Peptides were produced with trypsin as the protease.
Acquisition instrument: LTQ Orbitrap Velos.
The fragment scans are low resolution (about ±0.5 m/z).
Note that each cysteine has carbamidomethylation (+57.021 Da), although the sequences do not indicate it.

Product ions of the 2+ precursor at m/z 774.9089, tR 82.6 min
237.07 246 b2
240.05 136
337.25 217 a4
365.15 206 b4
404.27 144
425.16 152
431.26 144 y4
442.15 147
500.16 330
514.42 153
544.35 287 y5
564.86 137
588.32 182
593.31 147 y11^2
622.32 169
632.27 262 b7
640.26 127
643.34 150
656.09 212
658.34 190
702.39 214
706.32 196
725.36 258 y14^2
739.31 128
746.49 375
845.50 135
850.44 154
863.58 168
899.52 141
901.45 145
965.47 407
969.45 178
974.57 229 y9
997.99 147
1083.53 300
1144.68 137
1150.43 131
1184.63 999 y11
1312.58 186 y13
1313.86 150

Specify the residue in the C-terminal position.
Lysine, K.

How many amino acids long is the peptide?
The peptide has 15 residues.

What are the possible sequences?
VHGAPLGEEDIANVK
ID confidence: secure

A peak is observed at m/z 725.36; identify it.
The signal at m/z 725.36 is annotated y14^2: the last 14 residues (HGAPLGEEDIANVK), charge 2+.

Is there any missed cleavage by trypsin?
It has none.

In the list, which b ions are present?
b2, b4 and b7.